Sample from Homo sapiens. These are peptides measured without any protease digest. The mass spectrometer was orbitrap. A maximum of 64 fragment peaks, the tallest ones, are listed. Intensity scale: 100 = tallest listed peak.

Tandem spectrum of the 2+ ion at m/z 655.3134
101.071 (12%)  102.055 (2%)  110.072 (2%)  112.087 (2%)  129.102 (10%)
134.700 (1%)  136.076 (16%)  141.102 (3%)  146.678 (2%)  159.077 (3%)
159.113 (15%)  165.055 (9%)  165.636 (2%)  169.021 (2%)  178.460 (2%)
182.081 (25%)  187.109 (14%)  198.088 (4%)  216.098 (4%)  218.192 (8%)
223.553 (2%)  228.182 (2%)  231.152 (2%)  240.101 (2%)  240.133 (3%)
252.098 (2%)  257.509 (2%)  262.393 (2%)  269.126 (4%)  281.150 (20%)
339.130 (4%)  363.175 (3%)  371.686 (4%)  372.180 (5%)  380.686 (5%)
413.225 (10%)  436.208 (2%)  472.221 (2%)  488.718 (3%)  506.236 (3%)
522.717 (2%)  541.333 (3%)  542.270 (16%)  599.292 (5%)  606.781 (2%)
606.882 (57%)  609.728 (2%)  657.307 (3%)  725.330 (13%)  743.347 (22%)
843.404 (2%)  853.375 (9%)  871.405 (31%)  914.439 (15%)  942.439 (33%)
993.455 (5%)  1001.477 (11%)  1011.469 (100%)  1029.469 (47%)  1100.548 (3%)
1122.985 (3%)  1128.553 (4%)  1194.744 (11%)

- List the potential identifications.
  RQQEGGSQASVY (confidence 0.99)

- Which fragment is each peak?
  b10-H2O (1011.469); b10 (1029.469); b9 (942.439); b8 (871.405); y1 (182.081); b7 (743.347); y2 (281.150); imm. Y (136.076); b4 (542.270); int. SV-CO (159.113); int. SV (187.109); b7-H2O (725.330); imm. Q (101.071); a10 (1001.477); b3 (413.225); b5 (599.292); b7 2+ (372.180); int. SQ-H2O (198.088); b11 (1128.553); int. SQ (216.098); a11 (1100.548); b7-H2O 2+ (363.175); b10-H2O 2+ (506.236); int. AS (159.077); a8 (843.404); b8 2+ (436.208); imm. R-NH3 (112.087); imm. E (102.055)

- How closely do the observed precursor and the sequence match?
  Theoretical m/z 655.3102; mass error +4.9 ppm.

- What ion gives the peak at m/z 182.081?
  You are looking at y1 at m/z 182.081, which corresponds to the last residue (Y), charge 1+.

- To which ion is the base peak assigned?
  m/z 1011.469, ion b10-H2O, the first 10 residues (RQQEGGSQAS), charge 1+ after loss of water.